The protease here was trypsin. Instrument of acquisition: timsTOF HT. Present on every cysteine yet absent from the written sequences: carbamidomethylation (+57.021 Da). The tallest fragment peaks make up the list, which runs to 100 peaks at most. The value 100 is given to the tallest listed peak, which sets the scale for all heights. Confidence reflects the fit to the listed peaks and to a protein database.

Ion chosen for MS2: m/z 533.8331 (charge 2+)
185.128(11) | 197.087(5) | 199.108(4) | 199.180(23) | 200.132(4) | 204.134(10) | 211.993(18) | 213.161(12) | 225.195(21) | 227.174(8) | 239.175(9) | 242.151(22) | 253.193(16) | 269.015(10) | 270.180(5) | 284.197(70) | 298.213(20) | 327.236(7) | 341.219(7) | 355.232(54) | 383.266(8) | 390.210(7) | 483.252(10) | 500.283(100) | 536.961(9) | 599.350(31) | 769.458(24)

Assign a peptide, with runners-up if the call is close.
ALLGLVPVQ[+0.9840]R
Certainty: fairly high, 95%
Not ruled out: none in contention

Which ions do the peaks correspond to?
b2 185.128
LL-28 internal 199.180
LV internal 213.161
LL internal 227.174
GLV internal 270.180
LLG internal 284.197
b3 298.213
a4 327.236
b4 355.232
LGLV internal 383.266
y4-17 483.252
y4 500.283
y5 599.350
y7 769.458